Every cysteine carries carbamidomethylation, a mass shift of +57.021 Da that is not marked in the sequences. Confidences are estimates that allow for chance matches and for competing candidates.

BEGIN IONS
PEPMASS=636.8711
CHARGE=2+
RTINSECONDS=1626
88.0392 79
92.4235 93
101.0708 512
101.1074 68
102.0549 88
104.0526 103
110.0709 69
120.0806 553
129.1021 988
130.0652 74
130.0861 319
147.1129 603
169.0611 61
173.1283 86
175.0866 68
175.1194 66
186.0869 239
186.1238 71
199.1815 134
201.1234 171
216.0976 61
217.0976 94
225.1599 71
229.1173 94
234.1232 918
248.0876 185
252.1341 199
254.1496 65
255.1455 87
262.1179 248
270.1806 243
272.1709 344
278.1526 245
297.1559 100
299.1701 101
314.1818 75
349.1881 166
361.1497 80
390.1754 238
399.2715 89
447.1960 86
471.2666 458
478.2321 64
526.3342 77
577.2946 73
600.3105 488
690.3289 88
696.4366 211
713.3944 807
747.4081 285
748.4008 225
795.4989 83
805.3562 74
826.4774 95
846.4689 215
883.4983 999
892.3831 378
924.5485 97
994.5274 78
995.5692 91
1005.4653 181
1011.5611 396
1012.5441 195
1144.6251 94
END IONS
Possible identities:
#1 KGQIVGIVEAMK, 99%
Modified residues: none
Elemental formula: C56H101N15O16S
Error: +0.4 ppm
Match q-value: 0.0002
Order not fixed by the main ion series: G6-I7
Ions assigned:
imm. Q: 101.0708
a(1): 101.1074
imm. E: 102.0549
imm. M: 104.0526
y(1)-H2O: 129.1021
y(1)-NH3: 130.0861
y(1): 147.1129
b(2): 186.1238
internal-IVG: 270.1806
y(2): 278.1526
b(3)-NH3: 297.1559
internal-GQI: 299.1701
b(3): 314.1818
y(3): 349.1881
y(9)-H2O²⁺: 471.2666
y(4): 478.2321
b(5): 526.3342
y(5): 577.2946
b(7): 696.4366
y(7): 747.4081
y(7)+i: 748.4008
b(8): 795.4989
y(8): 846.4689
b(9): 924.5485
b(10): 995.5692
y(11): 1144.6251

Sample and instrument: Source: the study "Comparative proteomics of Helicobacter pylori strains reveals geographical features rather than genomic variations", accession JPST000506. Sample conditions: organism: Helicobacter pylori. Digestion was done with trypsin.